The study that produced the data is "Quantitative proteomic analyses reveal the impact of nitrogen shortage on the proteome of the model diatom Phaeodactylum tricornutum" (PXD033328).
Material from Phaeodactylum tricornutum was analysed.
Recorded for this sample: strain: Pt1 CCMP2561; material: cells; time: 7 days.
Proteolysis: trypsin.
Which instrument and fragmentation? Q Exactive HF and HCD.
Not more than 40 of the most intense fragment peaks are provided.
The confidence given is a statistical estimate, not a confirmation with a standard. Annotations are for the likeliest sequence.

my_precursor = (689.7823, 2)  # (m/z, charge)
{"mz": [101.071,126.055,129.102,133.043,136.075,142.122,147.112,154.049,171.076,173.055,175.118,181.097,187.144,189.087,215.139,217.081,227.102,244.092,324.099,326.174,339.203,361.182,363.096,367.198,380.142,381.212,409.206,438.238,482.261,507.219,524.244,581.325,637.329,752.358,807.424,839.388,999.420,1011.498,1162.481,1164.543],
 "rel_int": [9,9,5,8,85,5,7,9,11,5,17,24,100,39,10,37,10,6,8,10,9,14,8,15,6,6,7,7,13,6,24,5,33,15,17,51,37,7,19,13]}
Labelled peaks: 133.04: immonium C(cam), 136.08: immonium Y, 175.12: y1, 189.09: a2, 217.08: b2, 324.10: internal YC(+57.02), 361.18: y3, 363.10: internal C(+57.02)SD, 380.14: b3, 507.22: y4-NH3, 524.24: y4, 637.33: y5, 752.36: y6, 839.39: y7, 999.42: y8, 1162.48: y9
Peptide: SEYC(+57.02)SDIYGER 99%
Mods: carbamidomethylation on C4 | Molecular formula: C57H83N15O23S | Monoisotopic mass: 1377.5507 Da | Mass error: -0.5 ppm | Intensity explained: 56% | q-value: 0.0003